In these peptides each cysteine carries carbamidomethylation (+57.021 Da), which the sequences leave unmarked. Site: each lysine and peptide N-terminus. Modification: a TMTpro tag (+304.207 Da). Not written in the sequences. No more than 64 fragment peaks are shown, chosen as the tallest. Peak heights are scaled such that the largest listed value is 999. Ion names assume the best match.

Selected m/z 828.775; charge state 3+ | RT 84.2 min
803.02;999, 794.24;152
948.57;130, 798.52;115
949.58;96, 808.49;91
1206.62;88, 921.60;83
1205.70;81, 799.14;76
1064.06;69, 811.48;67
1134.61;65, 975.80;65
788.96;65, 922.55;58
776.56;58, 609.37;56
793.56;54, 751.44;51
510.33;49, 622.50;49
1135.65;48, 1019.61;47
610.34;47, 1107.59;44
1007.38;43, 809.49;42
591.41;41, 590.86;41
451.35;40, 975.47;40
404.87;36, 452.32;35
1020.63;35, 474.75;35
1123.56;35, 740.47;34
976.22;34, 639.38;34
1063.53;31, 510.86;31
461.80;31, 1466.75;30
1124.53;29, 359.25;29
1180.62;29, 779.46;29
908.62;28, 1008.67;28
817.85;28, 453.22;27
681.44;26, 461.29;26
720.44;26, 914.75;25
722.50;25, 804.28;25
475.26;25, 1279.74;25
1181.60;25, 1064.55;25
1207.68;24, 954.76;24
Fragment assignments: {"359.25": "y(3)", "510.33": "y(9)++", "591.41": "y(5)-H2O", "609.37": "y(5)", "622.50": "b(3)", "681.44": "y(13)++", "722.50": "y(6)", "751.44": "b(4)", "808.49": "b(5)", "809.49": "b(5) isotope", "921.60": "b(6)", "922.55": "b(6) isotope", "948.57": "y(8)", "949.58": "y(8) isotope", "1008.67": "b(7)", "1019.61": "y(9)", "1020.63": "y(9) isotope", "1123.56": "b(8)", "1124.53": "b(8) isotope", "1134.61": "y(10)", "1135.65": "y(10) isotope", "1180.62": "b(9)", "1181.60": "b(9) isotope", "1205.70": "y(11)", "1279.74": "b(10)"}
Hits:
1. AFVEGLSDGVADAPEIHLSPR: almost certain
Modified residues: only the fixed ones
Formula: C104[13C]7H175N27[15N]2O35
Taxon: Streptomyces formicae
Order taken from the database: A1-V3, P14-E15, H17-L18, S19-R21

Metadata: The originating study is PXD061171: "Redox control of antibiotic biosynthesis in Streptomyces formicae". organism=Streptomyces formicae. Sample details: material: whole-cell biomass; medium: SFM agar; time: 5 days growth. Protease: trypsin. Data were collected with CID fragmentation on Orbitrap Eclipse. Fragment tolerance: 0.5 m/z.